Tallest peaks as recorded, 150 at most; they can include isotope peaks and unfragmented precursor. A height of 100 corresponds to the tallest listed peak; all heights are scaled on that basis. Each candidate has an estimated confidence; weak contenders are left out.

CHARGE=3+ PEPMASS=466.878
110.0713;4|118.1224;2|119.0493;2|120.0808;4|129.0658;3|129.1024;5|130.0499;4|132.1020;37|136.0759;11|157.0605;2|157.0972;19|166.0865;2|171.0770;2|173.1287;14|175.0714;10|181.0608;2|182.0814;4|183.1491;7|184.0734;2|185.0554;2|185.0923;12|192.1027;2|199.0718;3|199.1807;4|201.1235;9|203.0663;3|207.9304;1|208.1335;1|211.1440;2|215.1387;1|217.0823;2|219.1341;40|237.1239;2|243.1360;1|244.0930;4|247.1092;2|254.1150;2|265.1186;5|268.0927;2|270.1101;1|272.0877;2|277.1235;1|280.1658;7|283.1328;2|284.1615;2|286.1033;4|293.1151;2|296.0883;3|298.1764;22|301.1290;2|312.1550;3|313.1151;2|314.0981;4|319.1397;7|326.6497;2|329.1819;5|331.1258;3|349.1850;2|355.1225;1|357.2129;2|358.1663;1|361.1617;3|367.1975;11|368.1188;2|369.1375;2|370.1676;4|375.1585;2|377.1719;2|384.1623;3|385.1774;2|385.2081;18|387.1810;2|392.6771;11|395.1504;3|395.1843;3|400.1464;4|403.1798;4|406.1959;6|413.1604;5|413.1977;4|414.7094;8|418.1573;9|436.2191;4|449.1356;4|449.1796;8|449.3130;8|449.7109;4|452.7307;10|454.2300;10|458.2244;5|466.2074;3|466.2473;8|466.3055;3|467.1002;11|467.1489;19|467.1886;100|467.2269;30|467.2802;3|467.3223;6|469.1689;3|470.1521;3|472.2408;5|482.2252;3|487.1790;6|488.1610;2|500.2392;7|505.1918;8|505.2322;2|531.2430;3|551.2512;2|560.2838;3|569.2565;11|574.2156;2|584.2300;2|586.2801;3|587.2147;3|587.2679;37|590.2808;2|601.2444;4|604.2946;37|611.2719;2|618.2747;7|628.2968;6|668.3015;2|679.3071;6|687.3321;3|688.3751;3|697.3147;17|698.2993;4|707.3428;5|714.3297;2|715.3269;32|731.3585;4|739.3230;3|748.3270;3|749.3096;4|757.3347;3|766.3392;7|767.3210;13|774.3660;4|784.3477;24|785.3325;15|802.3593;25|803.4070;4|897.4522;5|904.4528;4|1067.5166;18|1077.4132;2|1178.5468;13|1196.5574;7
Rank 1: DSEYTDKLQHY
P(correct): 90%
Formula: C61H87N15O23
Calculated monoisotopic mass: 1397.6099 Da
Share of listed intensity explained: 10%
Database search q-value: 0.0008
Organism: Homo sapiens
Measured neutral mass: 1397.612 Da
Stretches of unproven order: D1-S2, L8-Q9
Annotated peaks: y1 182.0814, y2 319.1397, y4 560.2838, y5 688.3751, y6 803.4070, y7 904.4528, y7^2 452.7307, y8 1067.5166, y9 1196.5574, b2 203.0663, y2-H2O 301.1290, y9-H2O 1178.5468, b2-H2O 185.0554, b3-H2O 314.0981, a2 175.0714, immonium H 110.0713, immonium Y 136.0759

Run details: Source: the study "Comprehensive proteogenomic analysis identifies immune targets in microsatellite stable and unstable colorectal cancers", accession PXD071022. Origin (species): Homo sapiens. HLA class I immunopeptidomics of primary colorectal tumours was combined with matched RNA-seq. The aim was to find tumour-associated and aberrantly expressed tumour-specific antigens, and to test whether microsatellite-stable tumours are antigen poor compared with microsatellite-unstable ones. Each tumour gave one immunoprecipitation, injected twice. Sample conditions: material: primary tumor tissue (rectum); clinical group: rectum adenocarcinoma; extract: HLA class I peptides (W6/32 immunoprecipitation). No digest: the peptides were measured without adding a protease. The mass spectrometer was Orbitrap Ascend.